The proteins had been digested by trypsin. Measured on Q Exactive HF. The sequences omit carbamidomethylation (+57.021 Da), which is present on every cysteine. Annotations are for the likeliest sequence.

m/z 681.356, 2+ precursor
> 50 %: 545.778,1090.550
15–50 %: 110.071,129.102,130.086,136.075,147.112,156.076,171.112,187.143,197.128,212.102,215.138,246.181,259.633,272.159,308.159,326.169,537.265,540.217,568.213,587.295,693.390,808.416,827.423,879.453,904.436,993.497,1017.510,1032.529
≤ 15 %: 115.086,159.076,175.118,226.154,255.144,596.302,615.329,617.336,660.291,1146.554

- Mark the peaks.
  129.102 -> y1-H2O; 130.086 -> y1-NH3; 136.075 -> imm. Y; 147.112 -> y1; 159.076 -> internal GT; 171.112 -> b2; 212.102 -> internal PN; 246.181 -> y2; 272.159 -> b3; 537.265 -> b6-NH3; 545.778 -> y10++; 587.295 -> y11-H2O++; 596.302 -> y11++; 693.390 -> y6; 808.416 -> y7; 879.453 -> y8; 993.497 -> y9; 1090.550 -> y10

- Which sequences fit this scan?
  LGTPNADGQYVVK
How sure: confident, 99%

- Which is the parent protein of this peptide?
  Costars family protein v1g158749-like (LOC116299369, A0A6P8I5P4, Actinia tenebrosa), residues 17 to 29.

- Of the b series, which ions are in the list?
  b2 and b3.

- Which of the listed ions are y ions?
  y1, y2, y6, y7, y8, y9, y10 and y11.